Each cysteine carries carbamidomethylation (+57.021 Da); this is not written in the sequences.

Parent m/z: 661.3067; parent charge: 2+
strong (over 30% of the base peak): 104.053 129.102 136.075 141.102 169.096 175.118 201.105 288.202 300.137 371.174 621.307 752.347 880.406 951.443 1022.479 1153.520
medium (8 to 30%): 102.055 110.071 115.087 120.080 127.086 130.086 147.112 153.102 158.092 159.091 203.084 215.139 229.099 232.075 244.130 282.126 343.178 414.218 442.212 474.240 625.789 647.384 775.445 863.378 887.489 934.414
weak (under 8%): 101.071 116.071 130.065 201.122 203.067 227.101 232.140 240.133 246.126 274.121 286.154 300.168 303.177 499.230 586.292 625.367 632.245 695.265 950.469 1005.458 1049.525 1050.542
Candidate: APMAAQMFGNAGR
Reliability: high
Backbone bonds with an ion: 11 of 12
Measured neutral mass: 1320.599 Da
Order not shown by the fragments: G9-N10
Peaks accounted for:
- imm. Q, 101.07
- imm. M, 104.05
- imm. F, 120.08
- a2, 141.10
- y1-NH3, 158.09
- b2, 169.10
- y1, 175.12
- int PM-CO, 201.11
- int MA, 203.08
- int PM, 229.10
- y2, 232.14
- int MAA, 274.12
- b3-H2O, 282.13
- b3, 300.14
- y3, 303.18
- a4, 343.18
- b4, 371.17
- a5, 414.22
- b5, 442.21
- y5, 474.24
- int PMAAQ, 499.23
- y6, 621.31
- y12 2+, 625.79
- y7, 752.35
- y8-NH3, 863.38
- y8, 880.41
- y9-NH3, 934.41
- y9, 951.44
- y10-NH3, 1005.46
- y10, 1022.48
- y11, 1153.52

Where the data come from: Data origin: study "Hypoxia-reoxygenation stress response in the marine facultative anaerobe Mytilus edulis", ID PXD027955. Biological source: Mytilus edulis. Recorded for this sample: material: digestive gland mitochondria; extract: phosphoprotein enrichment; treatment: normoxic control. Enzymatic digestion was performed using trypsin. Run on Q Exactive.